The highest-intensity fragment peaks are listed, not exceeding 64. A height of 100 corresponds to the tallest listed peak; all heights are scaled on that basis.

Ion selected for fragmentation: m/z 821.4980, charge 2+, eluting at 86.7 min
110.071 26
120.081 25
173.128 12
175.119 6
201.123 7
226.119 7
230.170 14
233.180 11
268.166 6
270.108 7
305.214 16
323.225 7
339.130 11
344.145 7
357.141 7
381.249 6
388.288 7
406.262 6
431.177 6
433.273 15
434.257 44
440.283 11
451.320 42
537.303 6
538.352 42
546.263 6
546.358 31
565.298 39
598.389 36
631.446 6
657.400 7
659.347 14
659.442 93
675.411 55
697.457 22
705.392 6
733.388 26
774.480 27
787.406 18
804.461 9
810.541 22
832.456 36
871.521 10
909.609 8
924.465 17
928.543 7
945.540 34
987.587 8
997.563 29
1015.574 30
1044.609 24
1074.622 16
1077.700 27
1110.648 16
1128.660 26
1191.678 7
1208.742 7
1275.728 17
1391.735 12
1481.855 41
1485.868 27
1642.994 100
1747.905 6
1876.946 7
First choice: [TMTpro]-EMPAVLVFK[TMTpro] - secure, 99%
Formula: C65[13C]14H130N12[15N]4O18S
Theoretical neutral mass: 1640.9821 Da
Error: -0.4 ppm
Explained intensity: 36%
Bond coverage: 7 of 8
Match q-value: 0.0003
Measured neutral mass: 1640.981 Da
Residues the ladder does not order: P3-A4
Fragment matches: 120.081 (imm. F); 268.166 (internal PAV); 305.214 (cleaved tag); 381.249 (internal PAVL); 406.262 (a1); 434.257 (b1); 451.320 (y1); 537.303 (a2); 565.298 (b2); 598.389 (y2); 697.457 (y3); 705.392 (a4); 733.388 (b4); 804.461 (a5); 810.541 (y4); 832.456 (b5); 909.609 (y5); 945.540 (b6); 1044.609 (b7); 1077.700 (y7); 1191.678 (b8); 1208.742 (y8)

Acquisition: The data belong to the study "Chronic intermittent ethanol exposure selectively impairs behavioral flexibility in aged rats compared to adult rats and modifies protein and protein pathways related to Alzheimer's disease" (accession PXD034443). Sample source (organism): Rattus norvegicus. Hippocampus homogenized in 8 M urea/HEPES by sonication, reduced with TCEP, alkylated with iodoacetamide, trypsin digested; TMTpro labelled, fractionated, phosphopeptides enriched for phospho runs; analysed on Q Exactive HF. Experimental condition: material: hippocampus; time: aged (70 weeks old at start); tmt mix: ethanol gavage and water gavage rats; fraction: 15. Digestion of the proteins employed trypsin. The spectra were recorded on Q Exactive HF.